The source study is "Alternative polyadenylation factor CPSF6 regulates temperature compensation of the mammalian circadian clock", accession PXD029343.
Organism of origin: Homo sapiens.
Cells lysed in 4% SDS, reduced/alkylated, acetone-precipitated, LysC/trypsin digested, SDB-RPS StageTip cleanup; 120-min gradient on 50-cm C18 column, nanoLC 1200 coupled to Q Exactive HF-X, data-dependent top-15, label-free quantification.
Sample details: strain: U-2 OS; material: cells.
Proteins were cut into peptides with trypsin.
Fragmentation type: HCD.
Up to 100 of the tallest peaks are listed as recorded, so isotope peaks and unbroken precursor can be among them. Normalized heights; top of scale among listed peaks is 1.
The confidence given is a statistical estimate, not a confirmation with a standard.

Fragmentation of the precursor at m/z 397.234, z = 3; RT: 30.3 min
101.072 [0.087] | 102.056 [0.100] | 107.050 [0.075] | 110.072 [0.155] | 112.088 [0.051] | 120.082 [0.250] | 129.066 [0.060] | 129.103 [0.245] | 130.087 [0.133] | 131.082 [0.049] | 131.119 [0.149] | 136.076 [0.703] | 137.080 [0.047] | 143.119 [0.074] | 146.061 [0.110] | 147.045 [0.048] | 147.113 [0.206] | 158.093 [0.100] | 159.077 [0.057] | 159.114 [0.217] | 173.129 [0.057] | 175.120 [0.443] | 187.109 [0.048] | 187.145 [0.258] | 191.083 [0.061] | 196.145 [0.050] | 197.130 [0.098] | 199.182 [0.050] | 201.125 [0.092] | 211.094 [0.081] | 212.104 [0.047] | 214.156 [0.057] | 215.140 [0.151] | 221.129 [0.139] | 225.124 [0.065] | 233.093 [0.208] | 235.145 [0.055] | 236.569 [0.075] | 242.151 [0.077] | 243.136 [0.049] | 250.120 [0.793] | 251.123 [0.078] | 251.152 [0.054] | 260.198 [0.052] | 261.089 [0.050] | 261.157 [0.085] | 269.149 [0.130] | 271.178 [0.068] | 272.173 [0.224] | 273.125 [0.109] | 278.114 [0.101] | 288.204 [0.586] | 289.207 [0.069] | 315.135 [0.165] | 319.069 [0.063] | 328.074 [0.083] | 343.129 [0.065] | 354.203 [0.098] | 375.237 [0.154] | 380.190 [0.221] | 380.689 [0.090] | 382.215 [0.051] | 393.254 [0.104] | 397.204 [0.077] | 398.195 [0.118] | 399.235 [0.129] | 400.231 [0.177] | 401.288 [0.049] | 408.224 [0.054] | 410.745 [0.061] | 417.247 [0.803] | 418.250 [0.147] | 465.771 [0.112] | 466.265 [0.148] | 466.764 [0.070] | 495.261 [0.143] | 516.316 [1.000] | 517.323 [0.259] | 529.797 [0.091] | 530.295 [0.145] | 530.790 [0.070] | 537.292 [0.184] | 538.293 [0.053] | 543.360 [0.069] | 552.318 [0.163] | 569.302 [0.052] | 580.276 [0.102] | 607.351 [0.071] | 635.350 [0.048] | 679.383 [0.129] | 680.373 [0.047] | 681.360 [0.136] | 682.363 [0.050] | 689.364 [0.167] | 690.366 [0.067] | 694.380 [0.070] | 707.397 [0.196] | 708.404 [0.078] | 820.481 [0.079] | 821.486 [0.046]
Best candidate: LQQLGLHQPR (0.99)
PTMs: none | Molecular formula: C52H88N18O14 | Calculated monoisotopic mass: 1188.6727 Da | Explained intensity: 19% | Backbone bonds with an ion: 7 of 9 | Protein's organism: Homo sapiens | Precursor neutral mass: 1188.680 Da | Order not shown by the fragments: L1-Q2, G5-L6
Peak annotations:
y1 175.120
y2 272.173
y6 707.397
y4 537.292
y3 400.231
imm. H 110.072
b4-NH3 466.265
y9-NH3^2+ 530.295
y4^2+ 269.149
y1-NH3 158.093
y6^2+ 354.203
imm. Q 101.072
y7 820.481
y6 isotope 708.404
b2 242.151
b2-NH3 225.124
y7^2+ 410.745
a2 214.156
y4 isotope 538.293
imm. R-NH3 112.088
y7 isotope 821.486